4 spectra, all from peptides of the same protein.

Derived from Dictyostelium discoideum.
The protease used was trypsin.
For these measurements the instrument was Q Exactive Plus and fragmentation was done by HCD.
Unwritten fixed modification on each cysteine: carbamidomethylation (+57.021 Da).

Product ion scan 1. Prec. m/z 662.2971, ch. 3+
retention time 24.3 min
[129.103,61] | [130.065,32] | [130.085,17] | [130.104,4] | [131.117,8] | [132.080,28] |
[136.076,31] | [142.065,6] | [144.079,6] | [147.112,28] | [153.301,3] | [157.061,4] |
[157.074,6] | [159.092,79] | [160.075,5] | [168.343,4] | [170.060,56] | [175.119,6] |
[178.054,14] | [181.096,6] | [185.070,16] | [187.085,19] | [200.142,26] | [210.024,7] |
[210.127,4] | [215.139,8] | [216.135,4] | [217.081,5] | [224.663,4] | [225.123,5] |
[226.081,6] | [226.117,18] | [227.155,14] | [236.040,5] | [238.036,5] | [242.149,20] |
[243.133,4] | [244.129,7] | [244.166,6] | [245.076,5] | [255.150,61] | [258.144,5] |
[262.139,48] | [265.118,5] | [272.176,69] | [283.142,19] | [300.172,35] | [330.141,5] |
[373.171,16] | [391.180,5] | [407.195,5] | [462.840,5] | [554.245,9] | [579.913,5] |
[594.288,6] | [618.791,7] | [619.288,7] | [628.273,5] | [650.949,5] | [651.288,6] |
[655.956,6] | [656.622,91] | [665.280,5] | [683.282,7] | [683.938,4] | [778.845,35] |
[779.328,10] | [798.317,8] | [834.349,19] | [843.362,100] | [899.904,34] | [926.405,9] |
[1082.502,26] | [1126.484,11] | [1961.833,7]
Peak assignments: y(14)++ = 843.362, precursor-NH3+++ = 656.622, Imm-W = 159.092, a(2) = 272.176, y(1)-H2O = 129.103, y(2) = 262.139, y(13)++ = 778.845, b(2) = 300.172, y(15)++ = 899.904, Imm-Y = 136.076, y(1) = 147.112, y(14)-H2O++ = 834.349, y(1)-NH3 = 130.085, y(3)-H2O = 373.171, y(9) = 1126.484, y(7) = 926.405, y(4) = 554.245, y(6) = 798.317, internal LE-CO = 215.139, y(2)-H2O = 244.129, y(5) = 683.282, b(10)++ = 594.288, internal SNQ = 330.141, internal LE-H2O = 225.123, internal DE = 245.076, internal ES = 217.081, y(3) = 391.180, y(5)-H2O = 665.280, internal EK = 258.144, internal LE = 243.133, y(1)-H2O M+1 = 130.104
Call: WLESNQTAEKDEYEDK
Probability correct: 0.99

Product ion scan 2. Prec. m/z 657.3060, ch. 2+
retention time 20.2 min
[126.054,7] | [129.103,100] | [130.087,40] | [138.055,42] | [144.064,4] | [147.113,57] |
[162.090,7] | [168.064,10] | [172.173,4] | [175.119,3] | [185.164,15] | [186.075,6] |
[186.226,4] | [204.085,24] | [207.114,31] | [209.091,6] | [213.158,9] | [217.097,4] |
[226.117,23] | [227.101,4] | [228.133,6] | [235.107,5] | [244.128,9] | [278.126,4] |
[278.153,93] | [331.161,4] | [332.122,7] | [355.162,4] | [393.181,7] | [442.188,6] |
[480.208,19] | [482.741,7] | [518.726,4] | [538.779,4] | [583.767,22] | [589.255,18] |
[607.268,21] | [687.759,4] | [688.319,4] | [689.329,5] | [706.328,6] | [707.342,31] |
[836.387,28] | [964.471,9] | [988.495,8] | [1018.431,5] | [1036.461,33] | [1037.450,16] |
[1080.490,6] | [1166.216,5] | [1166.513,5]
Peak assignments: y(1)-H2O = 129.103, y(2) = 278.153, y(1) = 147.113, y(1)-NH3 = 130.087, b(9) = 1036.461, a(2) = 207.114, y(6) = 707.342, y(7) = 836.387, y(10)++ = 583.767, b(5) = 607.268, y(4) = 480.208, b(5)-H2O = 589.255, internal DK = 244.128, y(8) = 964.471, y(3) = 393.181, y(8)++ = 482.741, b(3)-H2O = 332.122, b(6) = 706.328, internal VQ = 228.133, y(6)-H2O = 689.329, b(9)-H2O = 1018.431, b(2) = 235.107, y(10) = 1166.513, internal SDK = 331.161, b(6)-H2O = 688.319, b(9)++ = 518.726, b(2)-H2O = 217.097
Call: FSDKEVQSDMK
Probability correct: 0.99

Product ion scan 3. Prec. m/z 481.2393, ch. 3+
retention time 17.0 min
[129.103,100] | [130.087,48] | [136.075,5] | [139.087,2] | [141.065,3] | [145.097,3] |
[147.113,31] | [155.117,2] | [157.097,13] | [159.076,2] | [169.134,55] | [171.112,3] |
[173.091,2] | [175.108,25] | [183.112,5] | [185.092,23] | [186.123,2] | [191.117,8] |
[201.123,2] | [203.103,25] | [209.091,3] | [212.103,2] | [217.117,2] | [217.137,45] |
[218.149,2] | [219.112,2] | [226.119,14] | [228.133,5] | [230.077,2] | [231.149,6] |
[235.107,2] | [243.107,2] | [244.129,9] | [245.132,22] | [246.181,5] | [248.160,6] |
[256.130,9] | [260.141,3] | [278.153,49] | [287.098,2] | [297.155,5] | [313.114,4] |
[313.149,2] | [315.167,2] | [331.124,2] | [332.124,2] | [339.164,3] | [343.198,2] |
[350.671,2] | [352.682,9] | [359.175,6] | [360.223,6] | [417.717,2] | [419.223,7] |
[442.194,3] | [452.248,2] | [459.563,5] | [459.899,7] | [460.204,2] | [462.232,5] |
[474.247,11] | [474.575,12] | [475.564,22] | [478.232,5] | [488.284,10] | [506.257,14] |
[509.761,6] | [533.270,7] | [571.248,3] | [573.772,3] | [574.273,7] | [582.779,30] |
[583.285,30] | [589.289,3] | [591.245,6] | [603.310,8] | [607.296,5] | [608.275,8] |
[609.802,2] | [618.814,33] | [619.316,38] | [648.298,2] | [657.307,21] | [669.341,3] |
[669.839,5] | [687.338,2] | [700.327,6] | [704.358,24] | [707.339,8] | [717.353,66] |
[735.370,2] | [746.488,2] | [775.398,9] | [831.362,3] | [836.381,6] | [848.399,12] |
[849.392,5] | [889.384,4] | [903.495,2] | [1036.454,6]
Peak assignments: y(1)-H2O = 129.103, b(6)-H2O = 717.353, y(2) = 278.153, y(1)-NH3 = 130.087, y(1) = 147.113, b(10)++ M+1 = 583.285, b(10)++ = 582.779, precursor-NH3+++ = 475.564, y(11)++ = 657.307, y(5) = 608.275, y(6) = 707.339, b(10)-NH3++ = 574.273, y(7) = 836.381, y(5)-NH3 = 591.245, internal VQS-H2O = 297.155, b(4) = 478.232, internal QSD-H2O = 313.114, y(2)-H2O = 260.141, b(10)-H2O++ = 573.772, internal VQS = 315.167, b(6) = 735.370, internal SDKE = 460.204, internal QSD = 331.124, b(7)++ = 417.717, b(11)++ = 648.298
Call: KFSDKEVQSDMK
Probability correct: 0.99

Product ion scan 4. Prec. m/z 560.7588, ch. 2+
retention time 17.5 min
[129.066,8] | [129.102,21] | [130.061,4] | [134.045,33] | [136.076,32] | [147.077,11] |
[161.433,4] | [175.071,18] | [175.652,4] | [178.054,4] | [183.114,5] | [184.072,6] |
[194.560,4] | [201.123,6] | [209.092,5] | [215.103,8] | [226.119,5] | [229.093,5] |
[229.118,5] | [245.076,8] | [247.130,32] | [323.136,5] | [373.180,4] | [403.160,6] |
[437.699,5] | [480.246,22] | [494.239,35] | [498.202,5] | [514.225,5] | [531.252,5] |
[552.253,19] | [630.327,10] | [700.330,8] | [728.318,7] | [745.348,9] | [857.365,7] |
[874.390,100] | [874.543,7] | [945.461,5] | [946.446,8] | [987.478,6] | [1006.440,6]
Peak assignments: b(8) = 874.390, b(9)++ = 494.239, y(1) = 134.045, y(2) = 247.130, precursor-NH3++ = 552.253, b(2) = 175.071, a(2) = 147.077, b(6) = 630.327, b(7) = 745.348, y(8) = 946.446, internal DE = 245.076, internal VD = 215.103, b(7)-NH3 = 728.318, b(8)-NH3 = 857.365, b(4) = 403.160, b(9) = 987.478, b(5) = 531.252, b(5)-NH3 = 514.225, b(8)++ = 437.699, y(2)-H2O = 229.118, internal NN = 229.093, b(7)++ = 373.180
Call: SSNNKVDELD
Probability correct: 0.99

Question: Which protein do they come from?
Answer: Heat shock cognate 70 kDa protein 1 (hspB, P36415).

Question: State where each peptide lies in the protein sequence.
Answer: KFSDKEVQSDMK (74-85), FSDKEVQSDMK (75-85), WLESNQTAEKDEYEDK (578-593), SSNNKVDELD (631-640).

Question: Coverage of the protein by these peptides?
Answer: Coverage: 38 of 640 residues, 6%.